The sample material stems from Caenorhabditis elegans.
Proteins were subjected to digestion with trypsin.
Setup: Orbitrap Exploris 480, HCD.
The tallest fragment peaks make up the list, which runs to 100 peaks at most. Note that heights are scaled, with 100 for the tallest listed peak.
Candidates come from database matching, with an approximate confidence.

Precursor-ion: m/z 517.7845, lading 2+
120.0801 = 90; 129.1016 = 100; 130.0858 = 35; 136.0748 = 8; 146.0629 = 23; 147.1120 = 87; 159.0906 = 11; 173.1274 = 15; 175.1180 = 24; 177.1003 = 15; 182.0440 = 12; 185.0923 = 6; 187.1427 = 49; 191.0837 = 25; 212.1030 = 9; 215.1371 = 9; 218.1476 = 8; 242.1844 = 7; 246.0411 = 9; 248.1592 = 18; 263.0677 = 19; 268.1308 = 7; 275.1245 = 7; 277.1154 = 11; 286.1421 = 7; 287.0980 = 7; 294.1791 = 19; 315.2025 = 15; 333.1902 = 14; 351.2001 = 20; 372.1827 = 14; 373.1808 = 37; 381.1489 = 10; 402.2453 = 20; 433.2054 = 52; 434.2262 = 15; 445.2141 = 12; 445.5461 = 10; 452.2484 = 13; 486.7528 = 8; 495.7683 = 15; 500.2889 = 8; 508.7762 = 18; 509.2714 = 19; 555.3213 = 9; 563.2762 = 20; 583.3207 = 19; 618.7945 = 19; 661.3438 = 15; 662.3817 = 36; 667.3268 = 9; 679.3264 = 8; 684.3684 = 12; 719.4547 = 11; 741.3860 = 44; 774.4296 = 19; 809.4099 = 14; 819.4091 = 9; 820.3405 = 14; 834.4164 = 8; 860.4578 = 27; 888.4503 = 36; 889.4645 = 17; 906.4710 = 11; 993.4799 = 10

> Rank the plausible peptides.
TRDPITGFK
Conf.: 0.99
Other contenders: none

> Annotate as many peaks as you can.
[(120.08, "Imm-F"), (129.10, "y1-H2O"), (130.09, "y1-NH3"), (147.11, "y1"), (294.18, "y2"), (333.19, "y3-H2O"), (351.20, "y3"), (373.18, "b3"), (452.25, "y4"), (508.78, "precursor-H2O++"), (509.27, "precursor-NH3++"), (555.32, "a5"), (583.32, "b5"), (662.38, "y6"), (684.37, "b6"), (741.39, "b7"), (860.46, "a8"), (888.45, "b8")]

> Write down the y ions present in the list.
y1, y2, y3, y4 and y6.

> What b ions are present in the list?
b3, b5, b6, b7 and b8.